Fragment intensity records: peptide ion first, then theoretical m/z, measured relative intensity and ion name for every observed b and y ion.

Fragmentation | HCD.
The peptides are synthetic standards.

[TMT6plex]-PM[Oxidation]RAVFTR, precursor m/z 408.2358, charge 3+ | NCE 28
175.119 [68] "y1"
212.121 [5] "y3^2"
261.655 [7] "y4^2"
276.167 [22] "y2"
315.683 [38] "b3^2"
351.202 [6] "b4^2"
375.224 [25] "y6^2"
400.736 [15] "b5^2"
423.235 [100] "y3"
474.270 [41] "b6^2"
522.303 [46] "y4"
524.794 [39] "b7^2"
593.341 [61] "y5"

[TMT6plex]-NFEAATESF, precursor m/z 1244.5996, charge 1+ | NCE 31
253.118 [1] "y2"
344.213 [32] "b1"
491.282 [28] "b2"
620.324 [100] "b3"
691.361 [91] "b4"
762.398 [78] "b5"
863.446 [41] "b6"
901.394 [1] "y8"
992.489 [47] "b7"
1079.521 [21] "b8"

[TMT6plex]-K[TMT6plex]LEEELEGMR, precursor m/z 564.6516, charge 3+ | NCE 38
175.119 [61] "y1"
294.218 [21] "b1^2"
306.159 [2] "y2"
350.760 [12] "b2^2"
363.181 [52] "y3"
415.281 [30] "b3^2"
479.802 [24] "b4^2"
492.223 [8] "y4"
544.324 [100] "b5^2"
600.866 [50] "b6^2"
605.308 [18] "y5"
665.387 [51] "b7^2"
693.898 [67] "b8^2"
734.350 [14] "y6"
759.418 [20] "b9^2"
863.393 [17] "y7"
992.435 [9] "y8"
1087.640 [2] "b5"
1105.519 [10] "y9"

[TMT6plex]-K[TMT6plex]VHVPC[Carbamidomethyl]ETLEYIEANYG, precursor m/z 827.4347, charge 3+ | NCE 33
239.103 [9] "y2"
353.146 [2] "y3"
412.281 [7] "b3^2"
461.816 [11] "b4^2"
587.428 [3] "b1"
590.357 [3] "b6^2"
654.879 [9] "b7^2"
686.497 [2] "b2"
705.402 [15] "b8^2"
761.944 [20] "b9^2"
823.555 [7] "b3"
826.466 [100] "b10^2"
907.997 [50] "b11^2"
922.624 [19] "b4"
964.539 [8] "b12^2"
1029.061 [7] "b13^2"
1064.579 [3] "b14^2"
1121.601 [2] "b15^2"

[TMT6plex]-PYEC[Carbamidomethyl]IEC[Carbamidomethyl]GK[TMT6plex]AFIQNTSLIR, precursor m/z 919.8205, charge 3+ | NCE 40
175.119 [100] "y1"
288.203 [10] "y2"
488.319 [9] "y4"
490.286 [24] "b2"
589.367 [14] "y5"
619.329 [29] "b3"
703.410 [9] "y6"
760.462 [7] "y11^2"
779.360 [42] "b4"
798.402 [23] "b9^2"
831.468 [21] "y7"
833.920 [25] "b10^2"
868.988 [11] "y13^2"
892.444 [18] "b5"
907.455 [26] "b11^2"
933.509 [10] "y14^2"
944.552 [18] "y8"
963.997 [14] "b12^2"
1021.486 [18] "b6"
1028.026 [8] "b13^2"
1091.621 [22] "y9"
1135.571 [11] "b15^2"
1162.658 [29] "y10"

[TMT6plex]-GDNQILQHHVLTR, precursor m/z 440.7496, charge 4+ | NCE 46
175.119 [39] "y1"
276.167 [13] "y2"
287.192 [41] "b1"
313.193 [14] "y5^2"
381.722 [7] "y6^2"
389.251 [32] "y3"
402.219 [100] "b2"
488.319 [41] "y4"
516.262 [38] "b3"
625.378 [51] "y5"
644.320 [16] "b4"
762.437 [14] "y6"
890.495 [1] "y7"

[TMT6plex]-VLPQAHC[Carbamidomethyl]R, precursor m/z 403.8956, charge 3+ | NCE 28
175.119 [29] "y1"
236.608 [16] "y3^2"
272.126 [5] "y4^2"
329.239 [38] "b1"
335.150 [15] "y2"
336.156 [2] "y5^2"
384.682 [7] "y6^2"
438.269 [2] "b6^2"
441.224 [2] "y7^2"
442.323 [100] "b2"
472.209 [28] "y3"
539.375 [1] "b3"
543.246 [37] "y4"
667.434 [10] "b4"
671.304 [12] "y5"
738.471 [3] "b5"
768.357 [6] "y6"

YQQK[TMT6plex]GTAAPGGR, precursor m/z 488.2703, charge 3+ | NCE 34
175.119 [91] "y1"
193.611 [12] "y4^2"
229.130 [11] "y5^2"
232.140 [6] "y2"
289.162 [6] "y3"
292.129 [36] "b2"
386.215 [67] "y4"
420.188 [5] "b3"
457.252 [46] "y5"
522.312 [62] "y9^2"
528.289 [59] "y6"
586.341 [100] "y10^2"
629.337 [20] "y7"
650.370 [10] "y11^2"
686.358 [48] "y8"

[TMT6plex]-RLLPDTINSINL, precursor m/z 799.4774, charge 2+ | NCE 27
246.145 [26] "y2"
359.229 [4] "y3"
386.271 [3] "b1"
446.261 [1] "y4"
463.287 [1] "b6^2"
499.355 [3] "b2"
519.829 [4] "b7^2"
560.304 [5] "y5"
576.851 [16] "b8^2"
612.439 [21] "b3"
620.367 [61] "b9^2"
673.388 [2] "y6"
676.909 [79] "b10^2"
733.930 [100] "b11^2"
774.436 [9] "y7"
824.519 [32] "b5"
925.567 [3] "b6"
986.515 [9] "y9"
1038.651 [10] "b7"
1152.694 [7] "b8"
1239.726 [8] "b9"
1352.810 [16] "b10"

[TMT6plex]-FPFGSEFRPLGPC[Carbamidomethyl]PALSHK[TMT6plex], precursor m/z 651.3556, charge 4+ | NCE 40
257.171 [37] "y2^2"
300.687 [19] "y3^2"
357.229 [4] "y4^2"
376.276 [90] "y1"
377.239 [57] "b1"
392.748 [2] "y5^2"
441.274 [7] "y6^2"
474.291 [3] "b2"
513.335 [48] "y2"
521.289 [2] "y7^2"
598.326 [3] "y9^2"
599.316 [15] "b8^2"
600.367 [67] "y3"
621.360 [7] "b3"
647.843 [3] "b9^2"
678.381 [12] "b4"
703.395 [2] "y11^2"
704.385 [13] "b10^2"
713.451 [24] "y4"
732.896 [100] "b11^2"
765.413 [7] "b5"
781.445 [5] "y12^2"
784.488 [8] "y5"
854.980 [1] "y13^2"
861.437 [40] "b13^2"
881.541 [15] "y6"
894.456 [14] "b6"
909.964 [5] "b14^2"
945.482 [14] "b15^2"
991.528 [5] "y16^2"
1002.024 [2] "b16^2"
1041.524 [4] "b7"
1045.540 [2] "b17^2"
1065.062 [3] "y17^2"

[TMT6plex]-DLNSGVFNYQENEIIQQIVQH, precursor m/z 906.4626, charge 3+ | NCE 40
156.077 [59] "y1"
284.135 [14] "y2"
345.197 [22] "b1"
383.204 [26] "y3"
458.281 [15] "b2"
496.288 [12] "y4"
572.324 [27] "b3"
624.346 [5] "y5"
659.356 [20] "b4"
716.378 [92] "b5"
752.405 [6] "y6"
815.446 [100] "b6"
865.489 [9] "y7"
962.514 [29] "b7"
978.573 [4] "y8"
1076.557 [36] "b8"
1107.616 [2] "y9"
1239.621 [10] "b9"
1350.701 [2] "y11"
1367.679 [2] "b10"
1496.722 [2] "b11"

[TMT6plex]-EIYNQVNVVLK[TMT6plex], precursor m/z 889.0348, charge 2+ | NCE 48
359.213 [100] "b1"
376.276 [21] "y1"
472.297 [38] "b2"
489.360 [13] "y2"
588.428 [5] "y3"
635.360 [19] "b3"
687.497 [1] "y4"
749.403 [15] "b4"
801.540 [1] "y5"
877.462 [10] "b5"
976.530 [2] "b6"
1090.573 [2] "b7"

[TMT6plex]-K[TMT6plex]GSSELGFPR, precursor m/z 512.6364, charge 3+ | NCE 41
175.119 [33] "y1"
210.124 [2] "y3^2"
272.172 [23] "y2"
294.218 [6] "b1^2"
322.728 [5] "b2^2"
366.244 [8] "b3^2"
403.214 [1] "y7^2"
409.760 [12] "b4^2"
419.240 [5] "y3"
474.282 [86] "b5^2"
476.262 [17] "y4"
530.824 [33] "b6^2"
559.335 [100] "b7^2"
587.428 [2] "b1"
589.346 [28] "y5"
632.869 [11] "b8^2"
681.395 [6] "b9^2"
718.388 [7] "y6"
805.420 [5] "y7"
892.452 [3] "y8"
947.556 [5] "b5"
949.474 [14] "y9"
1060.640 [2] "b6"
1117.662 [6] "b7"

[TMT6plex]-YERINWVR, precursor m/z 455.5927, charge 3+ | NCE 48
175.119 [100] "y1"
274.187 [19] "y2"
339.692 [21] "b3^2"
393.234 [41] "b1"
422.251 [3] "y6^2"
453.256 [12] "b5^2"
460.267 [16] "y3"
486.772 [3] "y7^2"
522.276 [28] "b2"
574.310 [20] "y4"
687.394 [11] "y5"